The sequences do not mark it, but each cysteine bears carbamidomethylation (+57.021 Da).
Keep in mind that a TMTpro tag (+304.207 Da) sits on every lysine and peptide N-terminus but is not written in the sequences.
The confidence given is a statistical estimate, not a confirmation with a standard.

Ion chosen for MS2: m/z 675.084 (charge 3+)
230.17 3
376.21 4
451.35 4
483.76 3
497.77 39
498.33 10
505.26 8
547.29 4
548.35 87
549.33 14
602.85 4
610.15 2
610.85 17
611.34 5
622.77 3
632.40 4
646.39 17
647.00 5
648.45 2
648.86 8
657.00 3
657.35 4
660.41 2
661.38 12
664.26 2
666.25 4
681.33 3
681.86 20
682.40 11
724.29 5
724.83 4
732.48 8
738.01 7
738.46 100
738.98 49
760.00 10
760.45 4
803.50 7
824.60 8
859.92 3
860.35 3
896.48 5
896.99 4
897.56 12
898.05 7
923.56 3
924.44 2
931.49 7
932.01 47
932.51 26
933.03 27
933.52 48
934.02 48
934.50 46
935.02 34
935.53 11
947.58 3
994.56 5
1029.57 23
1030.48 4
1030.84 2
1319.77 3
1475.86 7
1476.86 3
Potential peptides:
  AEGKPEAALPK: secure, 99%
Mods: only the fixed ones | Formula: C73[13C]21H158N16[15N]6O25 | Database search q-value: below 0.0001 | From protein: Elongation factor Ts (tsf, A0A291QGI1) | Protein positions: 219-229 | Order not fixed by the main ion series: G3-K4
Explained peaks: 738.46 b9^2 | 548.35 y2 | 497.77 b4^2 | 932.51 y6 | 1029.57 y7 | 681.86 b8^2 | 610.85 b6^2 | 646.39 b7^2 | 549.33 y2 isotope | 661.38 y3 | 760.00 y9^2 | 824.60 y10^2 | 505.26 b2 | 732.48 y4 | 803.50 y5 | 1475.86 b9 | 994.56 b4 | 451.35 y1 | 1030.48 y7 isotope | 376.21 b1 | 1476.86 b9 isotope

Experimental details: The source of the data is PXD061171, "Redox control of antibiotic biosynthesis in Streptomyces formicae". The sample material stems from Streptomyces formicae. The sample: material: whole-cell biomass; medium: SFM agar; time: 5 days growth. Digestion was done with trypsin. Acquisition details: instrument Orbitrap Eclipse, fragmentation CID. MS2 resolution: low (0.5 m/z tolerance).